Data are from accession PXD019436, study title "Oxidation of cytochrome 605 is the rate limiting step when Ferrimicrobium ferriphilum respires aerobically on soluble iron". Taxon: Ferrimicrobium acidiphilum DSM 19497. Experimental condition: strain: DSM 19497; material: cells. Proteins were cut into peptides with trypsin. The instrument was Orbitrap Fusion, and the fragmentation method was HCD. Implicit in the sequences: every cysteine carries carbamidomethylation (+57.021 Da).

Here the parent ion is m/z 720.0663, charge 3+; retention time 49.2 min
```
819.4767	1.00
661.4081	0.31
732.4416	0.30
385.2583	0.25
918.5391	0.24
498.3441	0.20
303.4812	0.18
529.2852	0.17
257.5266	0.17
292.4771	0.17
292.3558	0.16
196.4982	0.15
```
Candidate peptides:
* GNDGLLLIAASNTVSAYILPR 90%
Elemental formula: C96H160N26O30
Monoisotopic mass: 2157.1794 Da
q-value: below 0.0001
Species: Ferrimicrobium acidiphilum
Neutral mass: 2157.177 Da
Order not fixed by the main ion series: G1-T13, L19-R21
Explained peaks: 819.48: y7 | 661.41: y5 | 732.44: y6 | 385.26: y3 | 918.54: y8 | 498.34: y4